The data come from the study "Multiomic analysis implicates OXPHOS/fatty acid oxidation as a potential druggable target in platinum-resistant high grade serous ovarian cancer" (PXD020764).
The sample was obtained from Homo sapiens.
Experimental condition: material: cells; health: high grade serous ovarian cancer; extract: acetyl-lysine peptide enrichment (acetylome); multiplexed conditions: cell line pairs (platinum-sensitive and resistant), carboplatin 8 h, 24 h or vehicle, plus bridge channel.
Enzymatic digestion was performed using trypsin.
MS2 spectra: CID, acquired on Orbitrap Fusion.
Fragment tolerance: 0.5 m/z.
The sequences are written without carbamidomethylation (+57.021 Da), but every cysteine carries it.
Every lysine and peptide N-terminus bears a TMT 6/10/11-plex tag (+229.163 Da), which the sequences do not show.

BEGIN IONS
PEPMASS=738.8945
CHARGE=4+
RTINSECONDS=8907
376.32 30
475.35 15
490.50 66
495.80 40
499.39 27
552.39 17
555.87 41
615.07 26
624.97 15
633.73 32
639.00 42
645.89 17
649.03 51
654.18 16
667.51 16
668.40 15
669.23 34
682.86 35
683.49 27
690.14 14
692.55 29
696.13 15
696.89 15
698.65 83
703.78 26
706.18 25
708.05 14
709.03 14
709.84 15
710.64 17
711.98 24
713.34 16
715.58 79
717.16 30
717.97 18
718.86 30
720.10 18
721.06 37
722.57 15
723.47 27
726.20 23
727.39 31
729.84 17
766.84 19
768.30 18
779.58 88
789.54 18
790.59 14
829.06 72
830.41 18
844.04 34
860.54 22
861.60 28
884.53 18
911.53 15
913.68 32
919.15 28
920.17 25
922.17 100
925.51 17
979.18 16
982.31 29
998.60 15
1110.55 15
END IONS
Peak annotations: 376.32 -> y1, 495.80 -> y6(2+), 654.18 -> y3, 698.65 -> b10(2+), 715.58 -> y9(2+), 779.58 -> y10(2+), 829.06 -> y11(2+), 844.04 -> b12(2+), 884.53 -> b6, 922.17 -> y12(2+), 925.51 -> b13(2+), 982.31 -> b14(2+), 1110.55 -> b8
Interpretation: EEPPTTLLWVQYYLAQHYDK (prob. 99%)
Modified residues: only the fixed ones | Molecular formula: C134[13C]8H208N28[15N]2O38 | Theoretical neutral mass: 2951.5475 Da | Precursor mass error: +0.5 ppm | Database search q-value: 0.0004 | Protein's organism: Homo sapiens | Neutral mass: 2951.549 Da | Order not fixed by the main ion series: E1-T6, A15-H17, Y18-D19